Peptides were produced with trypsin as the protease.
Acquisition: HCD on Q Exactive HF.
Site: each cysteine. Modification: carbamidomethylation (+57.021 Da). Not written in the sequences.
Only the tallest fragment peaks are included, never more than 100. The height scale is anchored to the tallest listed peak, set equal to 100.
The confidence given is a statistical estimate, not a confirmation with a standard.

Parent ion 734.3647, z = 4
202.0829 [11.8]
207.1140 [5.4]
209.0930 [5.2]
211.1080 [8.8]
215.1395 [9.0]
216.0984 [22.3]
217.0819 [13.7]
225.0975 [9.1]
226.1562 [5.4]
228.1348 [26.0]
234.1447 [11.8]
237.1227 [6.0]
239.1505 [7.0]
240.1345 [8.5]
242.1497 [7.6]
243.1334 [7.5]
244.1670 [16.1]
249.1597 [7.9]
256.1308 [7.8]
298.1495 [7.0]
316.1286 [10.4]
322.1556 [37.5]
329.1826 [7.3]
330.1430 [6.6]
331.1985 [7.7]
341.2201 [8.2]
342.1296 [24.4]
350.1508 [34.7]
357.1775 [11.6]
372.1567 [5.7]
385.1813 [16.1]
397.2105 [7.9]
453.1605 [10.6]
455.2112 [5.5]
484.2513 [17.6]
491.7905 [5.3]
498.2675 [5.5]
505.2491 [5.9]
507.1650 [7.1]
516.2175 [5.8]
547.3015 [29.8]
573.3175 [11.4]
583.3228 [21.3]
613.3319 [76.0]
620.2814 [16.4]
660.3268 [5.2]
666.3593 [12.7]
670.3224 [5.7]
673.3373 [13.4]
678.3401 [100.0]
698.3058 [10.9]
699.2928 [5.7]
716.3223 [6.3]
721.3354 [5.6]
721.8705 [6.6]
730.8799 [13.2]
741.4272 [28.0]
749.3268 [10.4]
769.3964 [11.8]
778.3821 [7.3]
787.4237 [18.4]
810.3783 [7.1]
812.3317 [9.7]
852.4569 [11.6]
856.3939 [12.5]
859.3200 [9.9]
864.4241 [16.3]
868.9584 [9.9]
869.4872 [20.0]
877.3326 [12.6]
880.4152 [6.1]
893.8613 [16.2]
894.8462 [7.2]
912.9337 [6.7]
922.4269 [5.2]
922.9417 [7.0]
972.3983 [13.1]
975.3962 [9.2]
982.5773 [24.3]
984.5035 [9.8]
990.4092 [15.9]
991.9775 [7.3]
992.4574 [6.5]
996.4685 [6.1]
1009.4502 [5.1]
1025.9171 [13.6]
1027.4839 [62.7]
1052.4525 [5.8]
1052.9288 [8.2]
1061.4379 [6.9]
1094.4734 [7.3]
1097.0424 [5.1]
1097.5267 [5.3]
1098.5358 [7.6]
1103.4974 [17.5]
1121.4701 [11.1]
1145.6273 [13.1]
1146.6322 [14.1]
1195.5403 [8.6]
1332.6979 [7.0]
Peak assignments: no ion series assigned
Proposed sequence: not identified
Neutral mass: 2933.430 Da